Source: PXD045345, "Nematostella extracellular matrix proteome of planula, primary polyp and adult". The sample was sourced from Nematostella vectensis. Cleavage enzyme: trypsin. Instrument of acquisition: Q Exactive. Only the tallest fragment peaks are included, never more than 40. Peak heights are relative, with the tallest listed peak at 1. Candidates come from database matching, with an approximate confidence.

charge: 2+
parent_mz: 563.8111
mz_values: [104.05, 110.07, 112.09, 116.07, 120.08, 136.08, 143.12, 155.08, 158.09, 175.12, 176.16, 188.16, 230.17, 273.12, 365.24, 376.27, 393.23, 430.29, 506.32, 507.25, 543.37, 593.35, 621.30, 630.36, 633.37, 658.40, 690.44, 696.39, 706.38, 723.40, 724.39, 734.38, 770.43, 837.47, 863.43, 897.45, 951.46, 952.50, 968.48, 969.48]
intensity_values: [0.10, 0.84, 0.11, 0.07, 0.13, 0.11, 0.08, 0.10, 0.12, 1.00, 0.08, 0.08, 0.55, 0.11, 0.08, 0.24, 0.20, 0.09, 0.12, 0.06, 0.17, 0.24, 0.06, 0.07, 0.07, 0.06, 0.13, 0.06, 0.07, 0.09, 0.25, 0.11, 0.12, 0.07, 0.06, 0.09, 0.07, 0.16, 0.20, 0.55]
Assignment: [+229.1629]-YISMIDR 0.99
Molecular formula: C47[13C]4H84N11[15N]O14S | Monoisotopic mass: 1125.6055 Da | Share of listed intensity explained: 51% | Bond coverage: 6 of 6
Labelled peaks: 175.12 y(1); 230.17 tag ion; 724.39 b(4); 593.35 b(3); 393.23 b(1); 952.50 b(6); 506.32 b(2); 158.09 y(1)-NH3; 136.08 imm Y; 734.38 y(6); 273.12 y(2)-NH3; 112.09 imm R-NH3; 104.05 imm M; 365.24 a(1); 837.47 b(5); 706.38 b(4)-H2O; 621.30 y(5); 696.39 a(4)